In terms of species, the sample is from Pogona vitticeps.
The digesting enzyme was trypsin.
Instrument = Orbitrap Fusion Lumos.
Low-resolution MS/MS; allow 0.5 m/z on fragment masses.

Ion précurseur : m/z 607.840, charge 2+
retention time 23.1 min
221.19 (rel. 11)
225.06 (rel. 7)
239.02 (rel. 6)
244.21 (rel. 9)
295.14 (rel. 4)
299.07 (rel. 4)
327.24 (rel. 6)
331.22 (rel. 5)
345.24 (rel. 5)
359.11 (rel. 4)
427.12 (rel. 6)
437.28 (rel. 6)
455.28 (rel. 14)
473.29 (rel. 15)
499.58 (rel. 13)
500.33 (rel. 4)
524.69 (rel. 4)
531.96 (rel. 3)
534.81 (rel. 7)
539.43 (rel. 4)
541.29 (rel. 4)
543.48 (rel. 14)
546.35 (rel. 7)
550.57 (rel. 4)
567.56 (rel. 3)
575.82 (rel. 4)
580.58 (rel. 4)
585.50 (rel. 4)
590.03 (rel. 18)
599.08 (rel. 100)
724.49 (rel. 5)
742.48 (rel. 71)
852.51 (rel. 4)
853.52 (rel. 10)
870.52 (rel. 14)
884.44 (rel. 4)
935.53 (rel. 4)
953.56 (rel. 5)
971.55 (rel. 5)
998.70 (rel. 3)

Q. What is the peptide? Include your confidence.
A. ESKQPVSKSPK
ID confidence: firm

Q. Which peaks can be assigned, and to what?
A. 244.21 y2, 327.24 b3-H2O, 331.22 y3, 345.24 b3, 455.28 b4-H2O, 473.29 b4, 543.48 y10++, 546.35 y5, 599.08 parent-H2O++, 724.49 y7-H2O, 742.48 y7, 852.51 y8-H2O, 853.52 y8-NH3, 870.52 y8, 884.44 b8, 953.56 b9-H2O, 971.55 b9, 998.70 y9

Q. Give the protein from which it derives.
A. MICOS complex subunit MIC60 (IMMT, A0A6J0TVT4), residues 118 to 128.

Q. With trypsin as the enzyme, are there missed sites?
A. Number missed: 2, directly after K3 and K8.

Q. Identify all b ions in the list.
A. b3, b4, b8 and b9.

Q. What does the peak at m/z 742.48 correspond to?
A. At m/z 742.48: y7, corresponding to the last 7 residues (PVSKSPK), charge 1+.